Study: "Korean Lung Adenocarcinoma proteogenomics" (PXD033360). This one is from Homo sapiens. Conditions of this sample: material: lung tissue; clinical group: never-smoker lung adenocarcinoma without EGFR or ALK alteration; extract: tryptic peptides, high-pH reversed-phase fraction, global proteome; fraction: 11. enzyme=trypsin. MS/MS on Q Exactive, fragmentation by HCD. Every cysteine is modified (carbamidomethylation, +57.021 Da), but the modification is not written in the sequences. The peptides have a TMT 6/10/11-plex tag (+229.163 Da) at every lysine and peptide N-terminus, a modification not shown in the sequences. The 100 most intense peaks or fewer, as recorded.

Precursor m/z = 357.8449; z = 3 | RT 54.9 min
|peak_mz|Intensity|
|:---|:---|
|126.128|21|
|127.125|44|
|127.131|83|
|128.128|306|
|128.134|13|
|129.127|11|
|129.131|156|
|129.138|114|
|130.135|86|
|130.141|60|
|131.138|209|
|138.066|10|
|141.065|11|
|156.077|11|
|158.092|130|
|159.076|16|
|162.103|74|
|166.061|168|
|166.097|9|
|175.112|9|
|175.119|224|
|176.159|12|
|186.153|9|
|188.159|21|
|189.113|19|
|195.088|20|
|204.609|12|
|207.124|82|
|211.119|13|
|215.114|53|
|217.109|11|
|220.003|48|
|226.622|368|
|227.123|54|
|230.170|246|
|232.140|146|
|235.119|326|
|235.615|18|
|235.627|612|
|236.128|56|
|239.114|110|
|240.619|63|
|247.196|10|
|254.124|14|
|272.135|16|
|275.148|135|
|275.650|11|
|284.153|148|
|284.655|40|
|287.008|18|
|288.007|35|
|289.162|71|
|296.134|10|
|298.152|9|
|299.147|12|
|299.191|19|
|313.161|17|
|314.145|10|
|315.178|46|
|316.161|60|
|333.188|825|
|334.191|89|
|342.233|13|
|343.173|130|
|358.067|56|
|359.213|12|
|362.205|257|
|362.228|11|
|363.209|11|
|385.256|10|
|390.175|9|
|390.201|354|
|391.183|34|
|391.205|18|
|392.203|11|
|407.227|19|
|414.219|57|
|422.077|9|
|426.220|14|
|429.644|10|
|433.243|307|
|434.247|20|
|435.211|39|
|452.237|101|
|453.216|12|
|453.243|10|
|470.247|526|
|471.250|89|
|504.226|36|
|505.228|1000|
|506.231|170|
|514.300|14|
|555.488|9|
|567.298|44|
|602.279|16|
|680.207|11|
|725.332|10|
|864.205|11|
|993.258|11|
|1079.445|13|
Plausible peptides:
* CDPHTGR (99%)
Modifications: only the fixed ones
Mass error: -0.1 ppm
Bonds covered: 6 of 6
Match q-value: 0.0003
Residues whose order the peaks leave open: none
Fragment annotation:
mz,ion
126.128,reporter ion
127.125,reporter ion
127.131,reporter ion
128.128,reporter ion
128.134,reporter ion
129.127,reporter ion
129.131,reporter ion
129.138,reporter ion
130.135,reporter ion
130.141,reporter ion
131.138,reporter ion
141.065,int TG-H2O
158.092,y1-NH3
159.076,int TG
175.119,y1
207.124,int PH-CO
211.119,int HT-CO
215.114,y2-NH3
226.622,y4-H2O(2+)
227.123,y4-H2O(2+) iso1
230.170,cleaved tag
232.140,y2
235.119,int PH
235.627,y4(2+)
236.128,y4(2+) iso1
239.114,int HT
275.148,y5-H2O(2+)
275.650,y5-H2O(2+) iso1
284.153,y5(2+)
284.655,y5(2+) iso1
296.134,int HTG
315.178,y3-H2O
316.161,y3-NH3
333.188,y3
334.191,y3 iso1
362.205,a1
363.209,a1 iso1
390.201,b1
391.205,b1 iso1
452.237,y4-H2O
453.216,y4-NH3
453.243,y4-H2O iso1
470.247,y4
471.250,y4 iso1
505.228,b2
506.231,b2 iso1
567.298,y5
602.279,b3